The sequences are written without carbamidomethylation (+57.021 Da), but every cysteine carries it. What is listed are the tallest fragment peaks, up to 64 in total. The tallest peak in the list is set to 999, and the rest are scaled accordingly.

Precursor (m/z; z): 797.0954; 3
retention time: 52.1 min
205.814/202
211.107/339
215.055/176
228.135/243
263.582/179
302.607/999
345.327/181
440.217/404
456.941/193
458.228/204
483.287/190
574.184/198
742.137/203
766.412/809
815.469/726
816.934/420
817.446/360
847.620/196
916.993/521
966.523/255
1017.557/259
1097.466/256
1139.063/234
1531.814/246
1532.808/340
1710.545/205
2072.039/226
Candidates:
  (ac)-SVQTVSITPFTDQKPGTSGLRK	low, 60%
  something unlisted	low, 40%
Fragment annotation: 815.47 y8 | 1531.81 y14 | 766.41 y14^2+ | 816.93 y15^2+ | 916.99 y17^2+ | 966.52 y18^2+ | 211.11 b2-H2O | 228.14 internal-VQ | 1532.81 y14 13C

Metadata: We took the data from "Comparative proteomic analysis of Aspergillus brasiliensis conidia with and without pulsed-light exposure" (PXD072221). Species sampled: Aspergillus brasiliensis CBS 101740. The sample: strain: CBS 101740; material: conidia; treatment: untreated control; dose: 0 J/cm2. Proteolytic enzyme: trypsin. MS instrument: Q Exactive HF.